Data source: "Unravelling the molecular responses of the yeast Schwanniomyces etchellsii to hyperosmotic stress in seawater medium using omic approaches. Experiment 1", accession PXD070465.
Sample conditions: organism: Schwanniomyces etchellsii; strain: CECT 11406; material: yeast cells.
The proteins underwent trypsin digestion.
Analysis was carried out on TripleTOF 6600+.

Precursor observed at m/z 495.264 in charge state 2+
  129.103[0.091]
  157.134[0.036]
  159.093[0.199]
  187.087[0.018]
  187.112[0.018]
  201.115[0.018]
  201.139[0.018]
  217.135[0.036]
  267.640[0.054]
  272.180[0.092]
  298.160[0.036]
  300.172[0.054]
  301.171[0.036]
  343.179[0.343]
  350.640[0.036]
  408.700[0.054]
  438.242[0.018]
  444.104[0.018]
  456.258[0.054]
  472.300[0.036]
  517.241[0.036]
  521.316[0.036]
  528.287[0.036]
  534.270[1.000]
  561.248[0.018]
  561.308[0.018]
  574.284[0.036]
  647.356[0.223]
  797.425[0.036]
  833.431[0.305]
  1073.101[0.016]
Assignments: y4 (534.270); y4^2 (267.640); y5 (647.356); y6 (833.431); b3 (343.179); b4 (456.258); y4-17 (517.241); a2 (129.103); int. WI-28 (272.180); int. WI (300.172); W immonium (159.093)
Assignment: GVWIPFDR [probable]
Explained intensity: 81%
Bonds covered: 3 of 7
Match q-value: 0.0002